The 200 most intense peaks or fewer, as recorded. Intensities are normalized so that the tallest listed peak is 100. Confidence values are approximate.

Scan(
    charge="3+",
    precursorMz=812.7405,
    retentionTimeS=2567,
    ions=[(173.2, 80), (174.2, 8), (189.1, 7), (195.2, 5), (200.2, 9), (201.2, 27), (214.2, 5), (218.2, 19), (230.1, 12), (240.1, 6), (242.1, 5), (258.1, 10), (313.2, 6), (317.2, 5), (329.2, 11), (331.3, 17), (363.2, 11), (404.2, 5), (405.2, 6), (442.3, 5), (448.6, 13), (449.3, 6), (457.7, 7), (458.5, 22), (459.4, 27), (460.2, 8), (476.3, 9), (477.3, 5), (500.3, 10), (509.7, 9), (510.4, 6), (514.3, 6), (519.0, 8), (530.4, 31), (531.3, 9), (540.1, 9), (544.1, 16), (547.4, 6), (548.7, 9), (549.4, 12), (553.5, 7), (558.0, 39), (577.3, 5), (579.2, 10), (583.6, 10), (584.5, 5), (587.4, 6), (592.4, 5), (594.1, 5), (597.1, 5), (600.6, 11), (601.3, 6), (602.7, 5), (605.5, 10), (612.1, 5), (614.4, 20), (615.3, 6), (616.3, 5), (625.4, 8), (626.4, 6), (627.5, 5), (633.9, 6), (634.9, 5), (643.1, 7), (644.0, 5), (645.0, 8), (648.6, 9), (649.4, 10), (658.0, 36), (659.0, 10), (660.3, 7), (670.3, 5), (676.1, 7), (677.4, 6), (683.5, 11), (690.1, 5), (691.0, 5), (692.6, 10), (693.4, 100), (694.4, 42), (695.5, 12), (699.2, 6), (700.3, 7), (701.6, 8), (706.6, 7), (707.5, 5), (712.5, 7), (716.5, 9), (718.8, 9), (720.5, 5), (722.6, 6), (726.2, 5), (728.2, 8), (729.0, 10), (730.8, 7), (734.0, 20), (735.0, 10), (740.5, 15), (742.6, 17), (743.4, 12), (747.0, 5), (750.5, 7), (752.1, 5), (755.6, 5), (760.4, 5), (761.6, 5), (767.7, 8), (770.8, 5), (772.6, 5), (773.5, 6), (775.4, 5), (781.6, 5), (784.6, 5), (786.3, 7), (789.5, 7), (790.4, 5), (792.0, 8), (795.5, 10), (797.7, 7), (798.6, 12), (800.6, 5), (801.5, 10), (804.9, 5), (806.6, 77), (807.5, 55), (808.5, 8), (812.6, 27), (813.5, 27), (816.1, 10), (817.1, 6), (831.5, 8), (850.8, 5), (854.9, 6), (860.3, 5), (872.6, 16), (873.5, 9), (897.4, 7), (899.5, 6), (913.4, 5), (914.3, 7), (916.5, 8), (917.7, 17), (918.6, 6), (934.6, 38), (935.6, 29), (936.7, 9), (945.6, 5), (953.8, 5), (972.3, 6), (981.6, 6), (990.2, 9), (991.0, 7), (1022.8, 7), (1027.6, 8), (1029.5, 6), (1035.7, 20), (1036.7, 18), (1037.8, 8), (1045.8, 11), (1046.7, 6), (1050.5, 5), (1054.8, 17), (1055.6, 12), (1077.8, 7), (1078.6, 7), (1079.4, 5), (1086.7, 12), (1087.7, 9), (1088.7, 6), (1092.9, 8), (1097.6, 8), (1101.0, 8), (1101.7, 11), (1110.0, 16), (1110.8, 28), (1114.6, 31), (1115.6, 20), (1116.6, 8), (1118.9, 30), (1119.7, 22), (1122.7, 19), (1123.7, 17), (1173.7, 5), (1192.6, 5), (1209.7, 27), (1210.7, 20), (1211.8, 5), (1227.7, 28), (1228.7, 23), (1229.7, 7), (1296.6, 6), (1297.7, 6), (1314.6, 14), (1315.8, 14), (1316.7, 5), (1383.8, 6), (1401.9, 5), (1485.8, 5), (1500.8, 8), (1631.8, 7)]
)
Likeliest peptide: SIQEM[Oxidation]LGHSDISSTQIYAQIAK
Confidence: 99%
Elemental formula: C104H170N28O37S; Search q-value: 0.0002; Taxon: Ruminiclostridium cellulolyticum; Order not fixed by the main ion series: S1-I2, E4-G7, H8-S9, A21-K22
Annotation: [(693.4, "y6"), (173.2, "a2"), (806.6, "y7"), (694.4, "y6 M+1"), (558.0, "b10^2"), (934.6, "y8"), (658.0, "b12^2"), (1114.6, "b10"), (530.4, "y5"), (1118.9, "y20^2"), (935.6, "y8 M+1"), (1227.7, "b11"), (1209.7, "y11"), (201.2, "b2"), (459.4, "y4"), (1228.7, "b11 M+1"), (1035.7, "y9"), (614.4, "b11^2"), (1210.7, "y11 M+1"), (1115.6, "b10 M+1"), (218.2, "y2"), (1122.7, "y10"), (1054.8, "y19^2"), (1123.7, "y10 M+1"), (331.3, "y3"), (872.6, "b16^2"), (1315.8, "b12 M+1"), (1314.6, "b12"), (329.2, "b3"), (692.6, "b13-H2O^2"), (500.3, "b9^2"), (816.1, "b15^2"), (605.5, "y11^2 or b11-H2O^2"), (531.3, "y5 M+1"), (200.2, "y2-H2O"), (701.6, "b13^2"), (831.5, "y15^2"), (460.2, "y4 M+1"), (789.5, "y7-NH3"), (775.4, "b7"), (442.3, "y4-NH3")]

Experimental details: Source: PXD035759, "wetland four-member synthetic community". Cell pellets lysed in SDS/DTT buffer at 60 °C, TCA/acetone precipitation, filter-aided sample preparation with Trypsin/LysC digestion; 2D-LC-MS/MS, label-free, on an Orbitrap instrument. Conditions of this sample: organism: Ruminiclostridium cellulolyticum + Desulfovibrio vulgaris + Methanospirillum hungatei + Methanosaeta concilii; strain: H10 + Hildenborough + JF-1 + GP6; material: cells (quad-culture cell pellet); medium: modified VM medium with 10 g/L cellulose. Protease for the digest: trypsin. Mass spectrometer LTQ Orbitrap Elite, fragmentation HCD. Fragments were measured at unit resolution, so match them within 0.5 m/z.